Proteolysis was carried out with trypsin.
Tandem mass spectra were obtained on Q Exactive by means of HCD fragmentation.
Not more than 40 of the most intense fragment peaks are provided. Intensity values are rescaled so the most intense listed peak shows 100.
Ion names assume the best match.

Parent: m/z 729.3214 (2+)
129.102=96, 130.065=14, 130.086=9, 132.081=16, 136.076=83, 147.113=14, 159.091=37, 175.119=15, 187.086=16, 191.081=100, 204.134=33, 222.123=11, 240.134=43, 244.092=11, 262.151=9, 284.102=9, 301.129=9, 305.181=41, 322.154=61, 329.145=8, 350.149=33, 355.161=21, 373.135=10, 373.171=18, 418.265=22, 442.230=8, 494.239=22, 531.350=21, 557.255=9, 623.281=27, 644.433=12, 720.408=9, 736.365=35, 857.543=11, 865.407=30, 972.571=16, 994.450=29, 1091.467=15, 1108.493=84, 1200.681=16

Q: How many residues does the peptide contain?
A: 11 residues.

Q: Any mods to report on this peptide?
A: Negative.

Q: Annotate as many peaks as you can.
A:
| m/z | ion |
|---|---|
| 175.119 | y1 +R |
| 262.151 | y2 +S |
| 494.239 | y4 +TM |
| 623.281 | y5 +E |
| 736.365 | y6 +I |
| 865.407 | y7 +E |
| 994.450 | y8 +E |
| 1108.493 | y9 +N |
| 350.149 | b2 +YW |
| 1091.467 | y9-NH3 |
| 322.154 | a2 |
| 244.092 | int. NE |
| 301.129 | int. WN |
| 373.135 | int. NEE |
| 136.076 | Y immonium |
| 159.091 | W immonium |

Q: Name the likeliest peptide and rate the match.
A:
* YWNEEIETMSR | high

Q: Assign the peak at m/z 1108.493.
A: Assignment for m/z 1108.493: y9, i.e. the last 9 residues (NEEIETMSR), charge 1+.